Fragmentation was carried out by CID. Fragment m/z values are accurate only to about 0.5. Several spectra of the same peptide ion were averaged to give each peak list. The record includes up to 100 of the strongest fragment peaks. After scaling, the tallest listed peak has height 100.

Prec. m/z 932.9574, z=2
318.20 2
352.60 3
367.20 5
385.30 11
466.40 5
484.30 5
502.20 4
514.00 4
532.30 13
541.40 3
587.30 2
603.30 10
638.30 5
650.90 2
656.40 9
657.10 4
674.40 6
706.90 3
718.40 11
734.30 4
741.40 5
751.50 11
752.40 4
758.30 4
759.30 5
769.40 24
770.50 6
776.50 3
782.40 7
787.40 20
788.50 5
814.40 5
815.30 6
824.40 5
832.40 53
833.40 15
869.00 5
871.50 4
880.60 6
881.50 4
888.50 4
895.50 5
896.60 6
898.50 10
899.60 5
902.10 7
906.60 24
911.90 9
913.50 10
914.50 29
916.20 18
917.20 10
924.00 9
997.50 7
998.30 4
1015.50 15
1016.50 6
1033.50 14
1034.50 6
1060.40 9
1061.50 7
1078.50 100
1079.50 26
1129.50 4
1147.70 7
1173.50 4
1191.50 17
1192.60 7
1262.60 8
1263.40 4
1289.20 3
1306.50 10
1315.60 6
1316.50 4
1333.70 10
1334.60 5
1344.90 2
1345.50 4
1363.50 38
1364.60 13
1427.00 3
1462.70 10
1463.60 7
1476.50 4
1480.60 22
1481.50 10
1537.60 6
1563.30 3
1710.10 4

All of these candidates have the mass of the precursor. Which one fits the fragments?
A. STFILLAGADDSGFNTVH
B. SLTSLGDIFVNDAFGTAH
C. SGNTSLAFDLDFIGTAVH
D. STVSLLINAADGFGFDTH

Best fit: B
For the b and y ions, the match counts are 3 for A, 23 for B, 2 for C and 4 for D.

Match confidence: 0.99
Peak identities:
y4-18: 367.20
y4: 385.30
y9^2+: 466.40
b5-18: 484.30
b5: 502.20
y5: 532.30
b6-18: 541.40
y6: 603.30
b7-18: 656.40
b7: 674.40
y7: 718.40
a8: 759.30
b8-18: 769.40
b8-18 isotope: 770.50
y15^2+: 782.40
b8: 787.40
b8 isotope: 788.50
y8-18: 814.40
y8-17: 815.30
y8: 832.40
y8 isotope: 833.40
y9-18: 913.50
y9-17: 914.50
precursor-18^2+: 924.00
b10-18: 1015.50
b10-18 isotope: 1016.50
b10: 1033.50
b10 isotope: 1034.50
y10-18: 1060.40
y10: 1078.50
y10 isotope: 1079.50
b11-18: 1129.50
b11: 1147.70
y11-18: 1173.50
y11: 1191.50
y11 isotope: 1192.60
b12: 1262.60
b12 isotope: 1263.40
y12: 1306.50
b13-18: 1315.60
b13: 1333.70
b13 isotope: 1334.60
y13-18: 1345.50
y13: 1363.50
y13 isotope: 1364.60
b14-18: 1462.70
b14: 1480.60
b14 isotope: 1481.50
b15: 1537.60